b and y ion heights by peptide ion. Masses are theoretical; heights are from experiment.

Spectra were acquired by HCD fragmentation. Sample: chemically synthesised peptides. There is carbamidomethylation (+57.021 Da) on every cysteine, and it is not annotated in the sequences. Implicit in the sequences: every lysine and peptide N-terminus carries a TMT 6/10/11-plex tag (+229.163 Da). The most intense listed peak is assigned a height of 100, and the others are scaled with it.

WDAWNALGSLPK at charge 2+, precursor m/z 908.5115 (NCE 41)
376.276	20	y1
416.250	14	b1
473.328	100	y2
531.276	79	b2
586.413	7	y3
602.314	37	b3
673.445	4	y4
730.466	11	y5
788.393	16	b4
843.550	5	y6
902.436	30	b5
973.473	20	b6
1028.630	2	y8
1086.557	7	b7
1143.578	6	b8
1230.610	5	b9

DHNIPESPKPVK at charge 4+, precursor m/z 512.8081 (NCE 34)
241.632	8	b2++
286.702	3	y3++
298.653	78	b3++
345.197	4	b1
355.195	9	b4++
376.276	5	y1
447.283	10	y8+++
465.331	3	y4++
475.344	1	y2
482.256	24	b2
513.857	30	y5++
557.373	32	y6++
572.397	16	y3
596.299	29	b3
621.895	15	y7++
670.421	100	y8++
709.383	12	b4
726.963	2	y9++

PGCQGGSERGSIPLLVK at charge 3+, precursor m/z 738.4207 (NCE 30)
351.260	3	y4++
376.276	79	y1
384.244	5	b2
399.786	32	y5++
475.344	34	y2
544.275	7	b3
579.780	29	b9++
588.428	27	y3
606.406	35	y9++
608.291	6	b10++
651.807	24	b11++
672.334	11	b4
701.512	7	y4
708.349	47	b12++
756.875	6	b13++
771.464	16	y13++
798.565	100	y5
813.417	28	b14++
869.959	49	b15++
915.509	12	y15++
919.493	50	b16++
944.020	17	y16++
1002.451	18	b8
1055.703	16	y8
1415.690	7	b12

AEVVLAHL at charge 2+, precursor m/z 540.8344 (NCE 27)
269.161	71	y2
301.207	1	b1
340.198	17	y3
430.250	4	b2
453.282	7	y4
475.287	100	b7++
529.318	8	b3
552.350	1	y5
628.387	24	b4
651.419	1	y6
741.471	32	b5
812.508	90	b6